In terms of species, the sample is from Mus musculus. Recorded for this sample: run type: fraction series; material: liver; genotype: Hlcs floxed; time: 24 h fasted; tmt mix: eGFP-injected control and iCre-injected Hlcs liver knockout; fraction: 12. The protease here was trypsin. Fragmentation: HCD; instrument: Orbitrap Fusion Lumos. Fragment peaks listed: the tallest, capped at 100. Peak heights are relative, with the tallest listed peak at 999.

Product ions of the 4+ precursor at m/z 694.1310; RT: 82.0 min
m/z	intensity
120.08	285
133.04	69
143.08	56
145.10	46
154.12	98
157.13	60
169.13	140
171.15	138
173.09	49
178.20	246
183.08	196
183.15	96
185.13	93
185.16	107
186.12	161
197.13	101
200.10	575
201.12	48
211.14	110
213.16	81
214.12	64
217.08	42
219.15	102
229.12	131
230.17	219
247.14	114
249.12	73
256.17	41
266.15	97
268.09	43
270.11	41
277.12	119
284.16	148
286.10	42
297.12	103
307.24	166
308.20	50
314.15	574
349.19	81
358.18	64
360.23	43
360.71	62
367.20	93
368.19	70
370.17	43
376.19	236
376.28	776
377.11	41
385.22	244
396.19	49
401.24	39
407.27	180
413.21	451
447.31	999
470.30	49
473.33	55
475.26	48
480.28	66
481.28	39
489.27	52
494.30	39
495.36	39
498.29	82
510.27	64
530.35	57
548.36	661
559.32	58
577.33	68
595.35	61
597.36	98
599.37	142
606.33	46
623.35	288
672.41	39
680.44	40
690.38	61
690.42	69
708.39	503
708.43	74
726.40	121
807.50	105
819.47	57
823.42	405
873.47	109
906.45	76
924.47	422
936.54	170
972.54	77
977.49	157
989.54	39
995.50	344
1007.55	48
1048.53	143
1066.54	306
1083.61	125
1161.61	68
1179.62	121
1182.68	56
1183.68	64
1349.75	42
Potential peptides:
1. AQNVPLPVSTLVEFVIAATDC[+57.0215]TAK[+229.1629] [99%]
Mods: carbamidomethylation on C21 and a TMT 6/10/11-plex tag on K24 | Theoretical neutral mass: 2772.4935 Da | Precursor mass error: +0.5 ppm | Cleavages seen: 16 of 23 | Order taken from the database: A1-Q2, P7-V8, S9-T10, L11-V15
Peak identities:
447.31: y2
376.28: y1
548.36: y3
200.10: b2
314.15: b3
708.39: y4
413.21: b4
924.47: y6
823.42: y5
995.50: y7
1066.54: y8
623.35: b6
120.08: imm. F
385.22: a4
376.19: VEF internal
230.17: intact tag
183.08: b2-NH3
407.27: VPLP internal
186.12: NV-CO internal
977.49: y7-H2O
284.16: PVS internal
1048.53: y8-H2O
169.13: VP-CO internal
229.12: VE internal
1179.62: y9
277.12: EF internal
247.14: FV internal
211.14: PL internal
185.16: LV-CO internal
297.12: b3-NH3
219.15: FV-CO internal
197.13: VP internal
597.36: PVSTLV internal
266.15: PVS-H2O internal
183.15: PL-CO internal
185.13: IA internal
498.29: PVSTL internal
213.16: LV internal
906.45: y6-H2O
249.12: EF-CO internal
133.04: imm. C(cam)
1161.61: y9-H2O
358.18: VEF-H2O internal
510.27: b5
214.12: NV internal
595.35: PLPVST internal
690.38: y4-H2O
157.13: IA-CO internal
530.35: y3-H2O
819.47: b8
143.08: AA internal
489.27: LVEF internal
308.20: PLP internal
173.09: AT internal
396.19: b4-NH3
475.26: VEFV internal
201.12: VE-CO internal
1007.55: b10
606.33: b6-NH3
145.10: AT-CO internal
360.23: FVI internal
217.08: TD internal
377.11: TDC[+57.0215] internal
256.17: IAA internal
494.30: PLPVS internal
989.54: b10-H2O
401.24: VSTL internal